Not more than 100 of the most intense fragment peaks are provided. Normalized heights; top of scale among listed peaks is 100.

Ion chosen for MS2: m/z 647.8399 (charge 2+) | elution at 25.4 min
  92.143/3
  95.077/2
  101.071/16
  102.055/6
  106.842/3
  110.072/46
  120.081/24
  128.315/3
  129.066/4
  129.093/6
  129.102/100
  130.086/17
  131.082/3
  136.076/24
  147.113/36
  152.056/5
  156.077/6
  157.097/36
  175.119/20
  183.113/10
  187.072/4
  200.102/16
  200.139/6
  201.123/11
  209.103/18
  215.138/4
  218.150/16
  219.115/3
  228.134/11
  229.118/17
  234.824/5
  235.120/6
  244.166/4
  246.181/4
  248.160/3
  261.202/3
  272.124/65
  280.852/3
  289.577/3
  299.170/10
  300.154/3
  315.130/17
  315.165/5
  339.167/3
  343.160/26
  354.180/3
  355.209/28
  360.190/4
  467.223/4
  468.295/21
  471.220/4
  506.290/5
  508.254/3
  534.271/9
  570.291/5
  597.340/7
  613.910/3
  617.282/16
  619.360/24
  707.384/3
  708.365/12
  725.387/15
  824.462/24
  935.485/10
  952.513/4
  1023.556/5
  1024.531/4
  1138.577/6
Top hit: [Carbamyl]-LDAQVQELHAK, almost certain, 99%
Modified residues: carbamylation on the N-terminus
Molecular formula: C55H91N17O19
Share of listed intensity explained: 71%
Organism: Homo sapiens
Measured neutral mass: 1293.665 Da
Stretches of unproven order: none
Labelled peaks: {"immonium Q": 101.071, "immonium E": 102.055, "immonium H": 110.072, "a(1)": 129.102, "y(1)-17": 130.086, "y(1)": 147.113, "b(1)": 157.097, "internal DA": 187.072, "internal AQ": 200.102, "y(2)-18": 200.139, "y(2)-17": 201.123, "internal HA": 209.103, "y(2)": 218.150, "internal QV": 228.134, "b(2)": 272.124, "y(5)^2+": 299.170, "internal DAQ": 315.130, "a(3)": 315.165, "b(3)": 343.160, "y(3)": 355.209, "y(4)": 468.295, "b(4)": 471.220, "internal QELH": 508.254, "b(5)": 570.291, "y(5)": 597.340, "y(6)-18": 707.384, "y(6)-17": 708.365, "y(6)": 725.387, "y(7)": 824.462, "y(8)-17": 935.485, "y(8)": 952.513, "y(9)": 1023.556, "y(10)": 1138.577}

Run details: The sample originates from Homo sapiens. Recorded for this sample: material: lung tissue; clinical group: adjacent non-tumor lung; method: label-free LC-MS/MS, Q Exactive, basic reversed-phase fractionation; fraction: bRPLC fraction 06. Digestion protease: trypsin. Ions fragmented via HCD.